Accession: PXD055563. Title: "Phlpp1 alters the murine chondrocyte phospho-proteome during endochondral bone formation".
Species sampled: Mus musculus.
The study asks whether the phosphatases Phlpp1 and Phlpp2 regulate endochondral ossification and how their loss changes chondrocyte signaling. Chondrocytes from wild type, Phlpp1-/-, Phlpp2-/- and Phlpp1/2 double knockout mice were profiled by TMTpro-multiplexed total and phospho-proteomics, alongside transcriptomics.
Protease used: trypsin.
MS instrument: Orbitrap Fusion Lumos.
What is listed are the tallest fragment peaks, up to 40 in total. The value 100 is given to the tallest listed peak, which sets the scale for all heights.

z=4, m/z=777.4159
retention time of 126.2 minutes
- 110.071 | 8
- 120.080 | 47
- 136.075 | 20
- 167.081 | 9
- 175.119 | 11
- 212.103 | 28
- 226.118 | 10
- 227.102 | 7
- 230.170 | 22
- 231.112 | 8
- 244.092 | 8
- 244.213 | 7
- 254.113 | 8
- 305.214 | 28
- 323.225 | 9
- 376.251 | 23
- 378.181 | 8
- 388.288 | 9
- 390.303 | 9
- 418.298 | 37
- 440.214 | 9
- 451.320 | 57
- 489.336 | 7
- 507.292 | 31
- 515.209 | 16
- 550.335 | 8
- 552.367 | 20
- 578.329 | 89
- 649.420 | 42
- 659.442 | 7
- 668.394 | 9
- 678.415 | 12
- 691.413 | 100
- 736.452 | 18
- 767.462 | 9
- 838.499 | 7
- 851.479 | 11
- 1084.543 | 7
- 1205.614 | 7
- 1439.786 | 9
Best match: (tmtpro)-AMALPSSGEGLAFFTFPNIDSPTK(tmtpro) [high, 90%]
Monoisotopic mass: 3105.6342 Da
Precursor mass error: +0.1 ppm
Matched intensity: 69%
Backbone bonds with an ion: 10 of 23
Protein match: Heme oxygenase 1 (Hmox1, P14901)
Organism: Mus musculus
Measured neutral mass: 3105.634 Da
Peak identities: immonium F 120.080, internal-PN 212.103, internal-GEG 244.092, tag ion 305.214, b1 376.251, internal-PNID 440.214, y1 451.320, b2 507.292, internal-PSSGEG 515.209, a3 550.335, y2 552.367, b3 578.329, y3 649.420, b4 691.413, y4 736.452, y5 851.479, b10 1205.614